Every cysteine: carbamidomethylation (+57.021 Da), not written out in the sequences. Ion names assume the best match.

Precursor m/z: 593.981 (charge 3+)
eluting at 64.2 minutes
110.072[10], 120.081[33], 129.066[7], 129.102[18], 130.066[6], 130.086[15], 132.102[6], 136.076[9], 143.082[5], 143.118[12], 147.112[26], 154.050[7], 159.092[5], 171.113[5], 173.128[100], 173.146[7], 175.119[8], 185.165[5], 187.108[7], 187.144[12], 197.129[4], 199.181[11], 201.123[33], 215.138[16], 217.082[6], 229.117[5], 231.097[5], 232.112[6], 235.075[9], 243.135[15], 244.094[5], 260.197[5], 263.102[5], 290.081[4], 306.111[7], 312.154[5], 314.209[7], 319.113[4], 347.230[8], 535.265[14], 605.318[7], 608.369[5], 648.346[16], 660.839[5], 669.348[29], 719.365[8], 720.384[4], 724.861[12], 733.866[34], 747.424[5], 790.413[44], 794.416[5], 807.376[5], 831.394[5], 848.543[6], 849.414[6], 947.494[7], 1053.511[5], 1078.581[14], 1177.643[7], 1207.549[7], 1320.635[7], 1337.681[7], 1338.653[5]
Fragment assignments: 147.112 y_1, 260.197 y_2, 347.230 y_3, 848.543 y_7, 1078.581 y_9, 1177.643 y_10, 1337.681 y_11, 669.348 y_11++, 733.866 y_12++, 790.413 y_13++, 201.123 b_2, 314.209 b_3, 129.102 y_1-H2O, 130.086 y_1-NH3, 215.138 y_4-NH3++, 660.839 y_11-NH3++, 724.861 y_12-H2O++, 173.128 a_2, 187.108 int(VS), 243.135 int(IE), 263.102 int(DF), 290.081 int(EC), 120.081 immonium F
Sequences that fit:
1) SIIECVDDFRVVSLK, probability 0.99
Elemental formula: C78H130N20O25S | Theoretical neutral mass: 1778.9237 Da | Explained intensity: 62% | Bonds covered: 9 of 14 | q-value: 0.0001 | Observed mass: 1778.921 Da | Residues the ladder does not order: S1-I2, F9-V12

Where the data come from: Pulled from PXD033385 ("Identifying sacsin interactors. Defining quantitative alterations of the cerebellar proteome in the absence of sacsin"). Species listed for the study: Homo sapiens and Mus musculus. Experimental condition: strain: C57BL/6; material: cerebellum; genotype: wild type; extract: whole tissue lysate (8 M urea); method: Orbitrap Exploris 480. Digestion enzyme: trypsin. Fragmentation method: HCD.